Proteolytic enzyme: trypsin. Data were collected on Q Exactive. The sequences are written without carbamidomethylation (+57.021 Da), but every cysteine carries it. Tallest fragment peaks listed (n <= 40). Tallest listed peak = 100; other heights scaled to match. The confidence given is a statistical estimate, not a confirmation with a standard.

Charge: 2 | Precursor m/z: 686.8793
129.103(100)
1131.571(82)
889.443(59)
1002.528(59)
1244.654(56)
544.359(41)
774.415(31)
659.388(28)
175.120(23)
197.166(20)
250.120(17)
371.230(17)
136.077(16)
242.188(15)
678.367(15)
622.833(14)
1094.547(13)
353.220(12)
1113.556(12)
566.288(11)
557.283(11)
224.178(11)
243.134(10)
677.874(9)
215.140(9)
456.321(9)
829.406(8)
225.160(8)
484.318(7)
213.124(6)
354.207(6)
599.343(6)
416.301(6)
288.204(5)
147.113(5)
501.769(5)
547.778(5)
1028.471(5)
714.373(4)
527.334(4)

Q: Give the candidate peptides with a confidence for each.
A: KLEIDDDQKLR (confident, 99%)

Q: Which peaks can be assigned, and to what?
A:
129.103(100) unassigned
1131.571(82) y9
889.443(59) y7
1002.528(59) y8
1244.654(56) y10
544.359(41) y4
774.415(31) y6
659.388(28) y5
175.120(23) y1
197.166(20) unassigned
250.120(17) unassigned
371.230(17) b3
136.077(16) unassigned
242.188(15) b2
678.367(15) parent-17^2+
622.833(14) y10^2+
1094.547(13) unassigned
353.220(12) b3-18
1113.556(12) y9-18
566.288(11) y9^2+
557.283(11) y9-18^2+
224.178(11) b2-18
243.134(10) internal-LE
677.874(9) parent-18^2+
215.140(9) internal-LE-28
456.321(9) a4
829.406(8) b7
225.160(8) b2-17
484.318(7) b4
213.124(6) unassigned
354.207(6) b3-17
599.343(6) b5
416.301(6) y3
288.204(5) y2
147.113(5) unassigned
501.769(5) y8^2+
547.778(5) unassigned
1028.471(5) unassigned
714.373(4) b6
527.334(4) y4-17

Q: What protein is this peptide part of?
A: Small ribosomal subunit protein eS6z (RPS6A, O48549), residues 15 to 25; it is shared, with other genes numbering 4.